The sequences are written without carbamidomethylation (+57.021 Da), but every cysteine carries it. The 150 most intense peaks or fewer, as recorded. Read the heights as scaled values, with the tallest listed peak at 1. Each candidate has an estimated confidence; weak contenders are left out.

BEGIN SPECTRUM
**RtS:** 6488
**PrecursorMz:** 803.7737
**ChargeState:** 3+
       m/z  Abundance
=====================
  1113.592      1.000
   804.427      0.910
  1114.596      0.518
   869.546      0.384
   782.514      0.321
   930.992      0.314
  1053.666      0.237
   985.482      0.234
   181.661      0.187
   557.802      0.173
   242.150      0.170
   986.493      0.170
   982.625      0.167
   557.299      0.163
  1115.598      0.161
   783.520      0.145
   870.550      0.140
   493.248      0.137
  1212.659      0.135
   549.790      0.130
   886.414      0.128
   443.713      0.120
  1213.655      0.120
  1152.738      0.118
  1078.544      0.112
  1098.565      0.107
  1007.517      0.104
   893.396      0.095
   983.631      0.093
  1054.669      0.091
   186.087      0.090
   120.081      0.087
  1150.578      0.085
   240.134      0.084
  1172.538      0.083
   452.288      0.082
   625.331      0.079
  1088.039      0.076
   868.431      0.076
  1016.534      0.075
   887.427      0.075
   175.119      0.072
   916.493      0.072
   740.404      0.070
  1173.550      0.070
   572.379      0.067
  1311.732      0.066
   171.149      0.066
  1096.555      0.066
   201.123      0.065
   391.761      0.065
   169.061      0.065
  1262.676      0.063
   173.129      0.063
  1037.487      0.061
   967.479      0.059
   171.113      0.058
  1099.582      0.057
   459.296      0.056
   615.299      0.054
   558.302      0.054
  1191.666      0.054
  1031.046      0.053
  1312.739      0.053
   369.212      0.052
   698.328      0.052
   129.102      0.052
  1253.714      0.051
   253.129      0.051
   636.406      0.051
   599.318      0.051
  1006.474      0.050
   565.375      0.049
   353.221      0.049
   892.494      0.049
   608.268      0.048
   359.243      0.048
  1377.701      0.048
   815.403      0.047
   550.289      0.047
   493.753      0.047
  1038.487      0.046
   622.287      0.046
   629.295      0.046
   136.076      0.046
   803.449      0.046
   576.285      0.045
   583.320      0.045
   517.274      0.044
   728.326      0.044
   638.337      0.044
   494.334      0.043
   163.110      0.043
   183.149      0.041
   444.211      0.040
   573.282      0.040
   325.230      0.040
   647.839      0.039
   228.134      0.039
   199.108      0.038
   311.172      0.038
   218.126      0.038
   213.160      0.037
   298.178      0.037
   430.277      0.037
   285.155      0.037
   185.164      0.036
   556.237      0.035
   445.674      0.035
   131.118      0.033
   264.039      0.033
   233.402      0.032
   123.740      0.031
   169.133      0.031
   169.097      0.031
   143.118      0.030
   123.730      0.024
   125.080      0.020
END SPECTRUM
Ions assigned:
| m/z | ion |
|---|---|
| 175.119 | y1 +R |
| 359.243 | y3 +IA |
| 430.277 | y4 +A |
| 1016.534 | y9 |
| 1113.592 | y10 +P |
| 557.299 | y10++ |
| 1212.659 | y11 +V |
| 1311.732 | y12 +V |
| 201.123 | b2 +IS |
| 886.414 | b9 |
| 985.482 | b10 +V |
| 1098.565 | b11 +L |
| 1096.555 | y10-NH3 |
| 967.479 | b10-H2O |
| 173.129 | a2 |
| 298.178 | int(SPI) |
| 369.212 | int(SPIA) |
| 494.334 | int(PIAVL) |
| 557.802 | y10++ iso1 |
| 558.302 | y10++ iso2 |
| 986.493 | b10 iso1 |
| 1114.596 | y10 iso1 |
| 1115.598 | y10 iso2 |
| 1213.655 | y11 iso1 |
| 1312.739 | y12 iso1 |
Peptide call: ISSDDSPIAVLVVPTNEELAIAR
ID confidence: 90%
Other possibilities: none in contention
Modifications: none; Theoretical neutral mass: 2408.2799 Da; Precursor mass error: +8.0 ppm; Share of listed intensity explained: 32%; Cleavages seen: 10 of 22; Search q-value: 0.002; Source protein: Acetate kinase (ackA, P9WQH1); Organism: Mycobacterium tuberculosis

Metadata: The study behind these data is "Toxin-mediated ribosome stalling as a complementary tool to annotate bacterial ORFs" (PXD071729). Species of origin: Mycobacterium tuberculosis H37Rv. Proteins were proteolysed with trypsin. Instrument | Orbitrap Eclipse.